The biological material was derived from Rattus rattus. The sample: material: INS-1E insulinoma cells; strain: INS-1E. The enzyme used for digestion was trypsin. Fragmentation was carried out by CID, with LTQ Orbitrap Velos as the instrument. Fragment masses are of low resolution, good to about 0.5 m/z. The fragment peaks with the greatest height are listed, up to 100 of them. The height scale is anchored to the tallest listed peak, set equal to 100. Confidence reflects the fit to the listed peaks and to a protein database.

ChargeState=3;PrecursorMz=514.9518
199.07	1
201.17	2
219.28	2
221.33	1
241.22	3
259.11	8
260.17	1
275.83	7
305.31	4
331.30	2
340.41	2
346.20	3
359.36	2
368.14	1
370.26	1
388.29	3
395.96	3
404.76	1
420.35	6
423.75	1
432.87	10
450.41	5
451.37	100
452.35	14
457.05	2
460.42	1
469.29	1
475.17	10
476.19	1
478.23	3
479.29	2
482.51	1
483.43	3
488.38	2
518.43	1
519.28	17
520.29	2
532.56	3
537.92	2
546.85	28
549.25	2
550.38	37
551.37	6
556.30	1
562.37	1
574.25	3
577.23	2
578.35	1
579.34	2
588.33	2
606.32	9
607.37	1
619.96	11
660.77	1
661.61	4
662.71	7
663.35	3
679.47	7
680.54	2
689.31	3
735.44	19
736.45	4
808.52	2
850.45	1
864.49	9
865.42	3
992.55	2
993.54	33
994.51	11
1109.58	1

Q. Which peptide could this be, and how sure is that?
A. [+304.2054]-DVSEEEVK[+304.2054]
Estimated probability: 99%

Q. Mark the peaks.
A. y2++ 275.83; y3++ 340.41; b4-H2O++ 359.36; b1+ 420.35; b5++ 432.87; y1+ 451.37; y1+ 13C 452.35; b2+ 519.28; b2+ 13C 520.29; b7++ 546.85; y2+ 550.38; y2+ 13C 551.37; b3+ 606.32; b3+ 13C 607.37; y3+ 679.47; y3+ 13C 680.54; b4+ 735.44; b4+ 13C 736.45; y4+ 808.52; b5+ 864.49; b5+ 13C 865.42; b6+ 993.54; b6+ 13C 994.51

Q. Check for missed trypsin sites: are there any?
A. No, none.

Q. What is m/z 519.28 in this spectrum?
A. The peak at m/z 519.28 comes from b2+, that is, the first 2 residues (DV), charge 1+.